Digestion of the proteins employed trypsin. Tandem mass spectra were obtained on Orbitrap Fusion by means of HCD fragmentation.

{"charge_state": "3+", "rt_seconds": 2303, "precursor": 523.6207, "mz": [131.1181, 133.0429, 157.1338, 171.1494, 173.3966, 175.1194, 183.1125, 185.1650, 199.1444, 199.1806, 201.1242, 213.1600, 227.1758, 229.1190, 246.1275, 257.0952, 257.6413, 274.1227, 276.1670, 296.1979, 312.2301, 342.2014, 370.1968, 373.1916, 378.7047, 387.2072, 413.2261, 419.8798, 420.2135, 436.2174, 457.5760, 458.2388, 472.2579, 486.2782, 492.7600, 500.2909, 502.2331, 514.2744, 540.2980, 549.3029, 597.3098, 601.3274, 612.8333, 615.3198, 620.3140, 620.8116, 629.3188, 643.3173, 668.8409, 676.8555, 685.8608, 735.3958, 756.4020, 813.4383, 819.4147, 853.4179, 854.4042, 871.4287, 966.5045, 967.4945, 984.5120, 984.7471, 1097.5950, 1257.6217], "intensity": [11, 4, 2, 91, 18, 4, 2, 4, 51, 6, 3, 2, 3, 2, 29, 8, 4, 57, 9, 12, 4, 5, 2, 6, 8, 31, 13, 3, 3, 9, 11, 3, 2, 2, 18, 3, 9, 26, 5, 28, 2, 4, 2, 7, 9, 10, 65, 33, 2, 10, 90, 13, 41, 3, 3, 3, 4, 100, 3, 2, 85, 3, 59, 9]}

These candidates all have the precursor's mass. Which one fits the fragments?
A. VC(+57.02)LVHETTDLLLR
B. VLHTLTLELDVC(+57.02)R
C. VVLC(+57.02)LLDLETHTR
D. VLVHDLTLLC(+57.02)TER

C, i.e. VVLC(+57.02)LLDLETHTR. Matched ions (b and y): 7 for A, 3 for B, 21 for C and 6 for D.

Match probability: 0.99
Ions assigned:
y1: 175.1194
y2: 276.1670
y3: 413.2261
y4: 514.2744
y4++: 257.6413
y5: 643.3173
y6: 756.4020
y6++: 378.7047
y7: 871.4287
y7++: 436.2174
y8: 984.5120
y8++: 492.7600
y9: 1097.5950
y9++: 549.3029
y10: 1257.6217
y10++: 629.3188
y10+++: 419.8798
y11++: 685.8608
y11+++: 457.5760
y12++: 735.3958
b2: 199.1444
b3: 312.2301
b4: 472.2579
y7-H2O: 853.4179
y7-NH3: 854.4042
y8-H2O: 966.5045
y8-NH3: 967.4945
y9-H2O++: 540.2980
y10-H2O++: 620.3140
y11-H2O++: 676.8555
a2: 171.1494
int. VL-CO: 185.1650
int. LL-CO: 199.1806
int. LD-CO: 201.1242
int. VL: 213.1600
int. LL: 227.1758
int. LD: 229.1190
int. LC(+57.02)-CO: 246.1275
int. LC(+57.02): 274.1227
int. LLD: 342.2014
int. VLC(+57.02): 373.1916
int. LC(+57.02)L: 387.2072
int. VLC(+57.02)L: 486.2782
int. LC(+57.02)LL: 500.2909
int. C(+57.02)LLD: 502.2331
C(cam) immonium: 133.0429
y10+++ isotope: 420.2135
y10-H2O++ isotope: 620.8116